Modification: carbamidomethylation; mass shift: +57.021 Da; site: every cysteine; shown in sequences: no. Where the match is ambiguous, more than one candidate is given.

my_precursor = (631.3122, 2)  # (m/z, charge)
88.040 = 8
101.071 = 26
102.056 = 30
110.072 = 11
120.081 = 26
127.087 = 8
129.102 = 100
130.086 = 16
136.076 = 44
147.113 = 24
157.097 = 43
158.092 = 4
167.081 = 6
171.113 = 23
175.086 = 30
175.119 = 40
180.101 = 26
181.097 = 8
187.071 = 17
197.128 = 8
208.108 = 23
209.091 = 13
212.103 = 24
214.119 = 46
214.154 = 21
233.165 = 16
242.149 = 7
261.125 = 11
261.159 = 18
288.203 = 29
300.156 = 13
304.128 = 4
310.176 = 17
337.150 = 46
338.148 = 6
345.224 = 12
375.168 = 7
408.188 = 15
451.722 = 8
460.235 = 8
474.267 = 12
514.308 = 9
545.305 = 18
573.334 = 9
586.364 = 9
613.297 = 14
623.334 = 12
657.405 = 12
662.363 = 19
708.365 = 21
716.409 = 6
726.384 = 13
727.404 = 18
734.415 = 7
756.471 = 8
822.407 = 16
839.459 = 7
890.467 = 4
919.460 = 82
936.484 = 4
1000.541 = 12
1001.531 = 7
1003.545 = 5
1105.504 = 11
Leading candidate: [Carbamyl]-LGEPNYGAEIR
Probability correct: 0.99
Other contenders: nothing close
Monoisotopic mass: 1260.6099 Da
Precursor error: -0.0 ppm
Source protein: Versican core protein (VCAN, P13611)
Taxon: Homo sapiens
Precursor neutral mass: 1260.610 Da
Order not fixed by the main ion series: G7-E9
Peak identities:
88.040 = 8 ?
101.071 = 26 ?
102.056 = 30 imm E
110.072 = 11 ?
120.081 = 26 ?
127.087 = 8 ?
129.102 = 100 a_1
130.086 = 16 ?
136.076 = 44 imm Y
147.113 = 24 ?
157.097 = 43 b_1
158.092 = 4 y_1-NH3
167.081 = 6 ?
171.113 = 23 ?
175.086 = 30 ?
175.119 = 40 y_1
180.101 = 26 ?
181.097 = 8 ?
187.071 = 17 ?
197.128 = 8 ?
208.108 = 23 ?
209.091 = 13 ?
212.103 = 24 ?
214.119 = 46 b_2
214.154 = 21 ?
233.165 = 16 ?
242.149 = 7 ?
261.125 = 11 ?
261.159 = 18 ?
288.203 = 29 y_2
300.156 = 13 ?
304.128 = 4 ?
310.176 = 17 ?
337.150 = 46 ?
338.148 = 6 ?
345.224 = 12 ?
375.168 = 7 int(PNY)
408.188 = 15 ?
451.722 = 8 y_8-NH3^2
460.235 = 8 y_8^2
474.267 = 12 ?
514.308 = 9 ?
545.305 = 18 y_5
573.334 = 9 ?
586.364 = 9 ?
613.297 = 14 ?
623.334 = 12 ?
657.405 = 12 ?
662.363 = 19 ?
708.365 = 21 y_6
716.409 = 6 ?
726.384 = 13 ?
727.404 = 18 ?
734.415 = 7 ?
756.471 = 8 ?
822.407 = 16 y_7
839.459 = 7 ?
890.467 = 4 ?
919.460 = 82 y_8
936.484 = 4 ?
1000.541 = 12 ?
1001.531 = 7 ?
1003.545 = 5 ?
1105.504 = 11 ?

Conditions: Organism of origin: Homo sapiens. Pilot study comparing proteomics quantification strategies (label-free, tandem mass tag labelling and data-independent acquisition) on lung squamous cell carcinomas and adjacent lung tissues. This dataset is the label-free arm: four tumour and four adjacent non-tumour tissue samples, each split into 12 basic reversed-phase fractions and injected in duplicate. Sample conditions: material: lung tissue; clinical group: lung squamous cell carcinoma tumor; method: label-free LC-MS/MS, Q Exactive, basic reversed-phase fractionation; fraction: bRPLC fraction 03. Proteolysis was carried out with trypsin. Peptide fragmentation: HCD.